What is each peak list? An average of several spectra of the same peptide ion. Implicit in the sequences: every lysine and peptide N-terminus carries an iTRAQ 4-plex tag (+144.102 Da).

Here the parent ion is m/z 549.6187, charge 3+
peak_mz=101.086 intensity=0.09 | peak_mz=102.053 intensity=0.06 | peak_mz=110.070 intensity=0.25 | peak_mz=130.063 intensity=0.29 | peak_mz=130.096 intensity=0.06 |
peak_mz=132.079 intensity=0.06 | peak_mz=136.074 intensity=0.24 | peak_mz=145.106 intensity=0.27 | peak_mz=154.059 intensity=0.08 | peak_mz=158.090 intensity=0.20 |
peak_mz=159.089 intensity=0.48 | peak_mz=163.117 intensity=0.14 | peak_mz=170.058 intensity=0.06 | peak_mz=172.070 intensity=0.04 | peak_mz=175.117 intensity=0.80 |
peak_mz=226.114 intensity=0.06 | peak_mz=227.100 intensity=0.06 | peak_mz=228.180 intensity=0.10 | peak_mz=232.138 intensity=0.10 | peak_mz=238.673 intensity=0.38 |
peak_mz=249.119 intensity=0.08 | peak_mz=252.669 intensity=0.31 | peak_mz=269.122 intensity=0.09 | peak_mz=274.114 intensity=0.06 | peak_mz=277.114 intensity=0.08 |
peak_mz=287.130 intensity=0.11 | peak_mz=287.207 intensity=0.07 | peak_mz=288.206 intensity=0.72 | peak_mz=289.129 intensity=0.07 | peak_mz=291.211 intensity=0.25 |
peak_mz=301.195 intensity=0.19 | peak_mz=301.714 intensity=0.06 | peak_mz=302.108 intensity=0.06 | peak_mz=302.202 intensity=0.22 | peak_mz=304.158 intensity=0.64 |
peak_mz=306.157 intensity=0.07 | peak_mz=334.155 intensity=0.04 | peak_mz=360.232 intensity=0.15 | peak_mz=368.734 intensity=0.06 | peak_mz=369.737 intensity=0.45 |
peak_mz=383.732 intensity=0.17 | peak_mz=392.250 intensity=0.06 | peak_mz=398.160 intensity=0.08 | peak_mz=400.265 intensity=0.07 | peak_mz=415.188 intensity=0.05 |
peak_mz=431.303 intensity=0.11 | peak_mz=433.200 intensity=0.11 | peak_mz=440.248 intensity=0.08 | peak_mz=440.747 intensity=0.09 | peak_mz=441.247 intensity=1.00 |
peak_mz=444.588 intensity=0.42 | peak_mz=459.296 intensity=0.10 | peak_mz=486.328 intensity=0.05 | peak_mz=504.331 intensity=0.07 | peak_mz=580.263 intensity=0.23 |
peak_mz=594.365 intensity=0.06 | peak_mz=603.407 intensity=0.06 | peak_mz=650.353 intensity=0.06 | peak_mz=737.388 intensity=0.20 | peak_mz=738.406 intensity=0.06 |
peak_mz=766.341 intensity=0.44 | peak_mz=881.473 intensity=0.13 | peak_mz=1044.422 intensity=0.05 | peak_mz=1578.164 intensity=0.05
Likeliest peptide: SKVYDWFEER
Confidence: 0.99
Molecular formula: C71[13C]6H111N17[15N]2O21 | Monoisotopic mass: 1645.8344 Da | Protein: Cytochrome b6 (petB, P56773) | Order not shown by the fragments: none
Explained peaks:
| m/z | ion |
|---|---|
| 102.053 | immonium E |
| 136.074 | immonium Y |
| 145.106 | cleaved tag |
| 158.090 | y1-17 |
| 159.089 | immonium W |
| 175.117 | y1 |
| 232.138 | b1 |
| 249.119 | internal-FE-28 |
| 252.669 | b2(2+) |
| 274.114 | internal-DW-28 |
| 277.114 | internal-FE |
| 287.130 | y2-17 |
| 302.108 | internal-DW |
| 302.202 | b3(2+) |
| 304.158 | y2 |
| 306.157 | internal-WF-28 |
| 334.155 | internal-WF |
| 383.732 | b4(2+) |
| 415.188 | y3-18 |
| 433.200 | y3 |
| 441.247 | b5(2+) |
| 504.331 | b2 |
| 580.263 | y4 |
| 650.353 | internal-KVYD |
| 766.341 | y5 |
| 1044.422 | y7 |

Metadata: Taxonomy: Arabidopsis thaliana. The fragmentation method was HCD.